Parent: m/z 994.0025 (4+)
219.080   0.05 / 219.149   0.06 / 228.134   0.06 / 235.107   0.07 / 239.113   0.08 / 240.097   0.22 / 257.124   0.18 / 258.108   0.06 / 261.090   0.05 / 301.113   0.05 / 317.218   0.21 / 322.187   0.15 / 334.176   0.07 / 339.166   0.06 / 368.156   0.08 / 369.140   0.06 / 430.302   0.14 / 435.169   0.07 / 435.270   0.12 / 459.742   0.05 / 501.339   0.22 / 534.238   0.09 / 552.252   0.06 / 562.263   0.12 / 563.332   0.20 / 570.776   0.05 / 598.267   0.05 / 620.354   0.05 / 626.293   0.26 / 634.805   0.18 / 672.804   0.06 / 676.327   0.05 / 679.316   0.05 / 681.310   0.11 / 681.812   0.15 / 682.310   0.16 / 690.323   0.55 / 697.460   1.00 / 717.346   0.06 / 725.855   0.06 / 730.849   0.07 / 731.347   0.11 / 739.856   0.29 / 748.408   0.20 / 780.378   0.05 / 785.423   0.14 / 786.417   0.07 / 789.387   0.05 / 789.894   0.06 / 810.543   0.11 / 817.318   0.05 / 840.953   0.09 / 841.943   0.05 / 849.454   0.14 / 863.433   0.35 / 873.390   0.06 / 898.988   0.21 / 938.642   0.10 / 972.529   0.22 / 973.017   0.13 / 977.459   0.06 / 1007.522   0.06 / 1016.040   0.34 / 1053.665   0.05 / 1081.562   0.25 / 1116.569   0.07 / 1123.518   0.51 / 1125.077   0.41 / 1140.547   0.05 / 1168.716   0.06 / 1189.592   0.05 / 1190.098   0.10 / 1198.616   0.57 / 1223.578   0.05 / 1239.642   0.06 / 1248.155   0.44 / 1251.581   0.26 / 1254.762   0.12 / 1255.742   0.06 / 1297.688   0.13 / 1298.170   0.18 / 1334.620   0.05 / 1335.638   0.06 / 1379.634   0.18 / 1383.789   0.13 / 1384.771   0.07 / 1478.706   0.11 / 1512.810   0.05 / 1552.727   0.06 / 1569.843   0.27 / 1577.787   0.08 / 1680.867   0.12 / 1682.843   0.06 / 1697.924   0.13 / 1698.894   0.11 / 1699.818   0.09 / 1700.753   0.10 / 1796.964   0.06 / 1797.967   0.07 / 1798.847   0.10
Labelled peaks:
internal SM 219.080
internal QV 228.134
internal FS 235.107
internal EQ-H2O 240.097
internal QQ 257.124
internal EQ 258.108
internal ME 261.090
internal GQD 301.113
y3 317.218
b3 322.187
internal VFS 334.176
y4 430.302
b4 435.270
y5 501.339
b10 2+ 562.263
b5 563.332
b6 620.354
b11 2+ 626.293
b12-H2O 2+ 681.310
b12-NH3 2+ 681.812
b12-NH3 2+ isotope 682.310
b12 2+ 690.323
y7 697.460
b13-H2O 2+ 730.849
b13-NH3 2+ 731.347
b13 2+ 739.856
b7 748.408
b14-H2O 2+ 780.378
y15 2+ 785.423
b14 2+ 789.387
b14 2+ isotope 789.894
y8 810.543
y16-NH3 2+ 840.953
y16 2+ 849.454
b8 863.433
y17 2+ 898.988
y9 938.642
y18 2+ 972.529
b9-NH3 977.459
y19-NH3 2+ 1007.522
y19 2+ 1016.040
y10 1053.665
y20 2+ 1081.562
y21-NH3 2+ 1116.569
b10 1123.518
y21 2+ 1125.077
y22-H2O 2+ 1189.592
y22-NH3 2+ 1190.098
y22 2+ 1198.616
a11 1223.578
y23-NH3 2+ 1239.642
y23 2+ 1248.155
b11 1251.581
y24 2+ 1297.688
b12 1379.634
y13 1383.789
b13 1478.706
y14 1512.810
y15 1569.843
b14 1577.787
y16-NH3 1680.867
y16 1697.924
y17 1796.964
y17 isotope 1797.967
Likeliest peptide: ALHLQGQDMEQQVVFSMSFVQGEESNDKIPVALGLK (confident, 99%)
Modifications: none
Molecular formula: C174H278N46O56S2
Calculated mass: 3971.9761 Da
Precursor error: +1.2 ppm
Intensity explained: 80%
Bond coverage: 27 of 35
Source protein: Interleukin-1 beta (IL1B, P01584)
Residues: 144-179
Protein's organism: Homo sapiens
Order not shown by the fragments: A1-H3, M9-E10, E24-N26, P30-V31, G34-K36

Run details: Species of origin: Homo sapiens. Sample conditions: material: monocyte culture supernatant (secretome); method: SDS-PAGE in-gel digest, nanoLC-MS/MS Q Exactive HCD, label-free. enzyme=trypsin. Peptide fragmentation: HCD.